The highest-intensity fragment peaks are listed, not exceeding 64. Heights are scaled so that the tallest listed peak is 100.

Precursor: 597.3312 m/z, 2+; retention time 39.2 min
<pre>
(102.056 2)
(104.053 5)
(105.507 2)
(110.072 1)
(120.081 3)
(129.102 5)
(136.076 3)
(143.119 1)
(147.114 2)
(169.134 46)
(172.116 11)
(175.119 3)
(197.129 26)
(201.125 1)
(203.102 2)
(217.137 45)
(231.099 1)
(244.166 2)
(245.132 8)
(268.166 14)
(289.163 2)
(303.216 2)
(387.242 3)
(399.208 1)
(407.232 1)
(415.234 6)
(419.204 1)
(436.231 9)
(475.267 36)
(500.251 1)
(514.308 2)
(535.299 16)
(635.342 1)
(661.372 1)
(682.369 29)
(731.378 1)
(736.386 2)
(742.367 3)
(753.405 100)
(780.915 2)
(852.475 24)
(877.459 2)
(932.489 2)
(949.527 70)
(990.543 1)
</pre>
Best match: MIPVAFVFNR
How sure: 99%
Modified residues: none; Calculated mass: 1192.6427 Da; Share of listed intensity explained: 89%; Backbone bonds with an ion: 8 of 9; Source protein: Chemotaxis protein CheA (cheA, Q6LYR1); Protein positions: 605-614; Species: Methanococcus maripaludis; Stretches of unproven order: M1-I2
Interpreted peaks: 104.053 -> Imm-M; 120.081 -> Imm-F; 169.134 -> internal PV-CO; 175.119 -> y1; 197.129 -> internal PV; 217.137 -> a2; 245.132 -> b2; 268.166 -> internal PVA; 289.163 -> y2; 415.234 -> internal PVAF; 419.204 -> y3-NH3; 436.231 -> y3; 475.267 -> y8²⁺; 535.299 -> y4; 661.372 -> internal PVAFVF; 682.369 -> y5; 736.386 -> y6-NH3; 753.405 -> y6; 852.475 -> y7; 949.527 -> y8

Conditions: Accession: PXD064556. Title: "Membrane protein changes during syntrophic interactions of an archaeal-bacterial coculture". Species in the dataset: Nitratidesulfovibrio vulgaris str. Hildenborough and Methanococcus maripaludis S2. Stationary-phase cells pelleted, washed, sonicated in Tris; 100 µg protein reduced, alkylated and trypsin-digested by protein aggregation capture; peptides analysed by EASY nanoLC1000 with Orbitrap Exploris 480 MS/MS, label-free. Proteins were cut into peptides with trypsin. Instrument used: Orbitrap Exploris 480. Fragmentation used: HCD.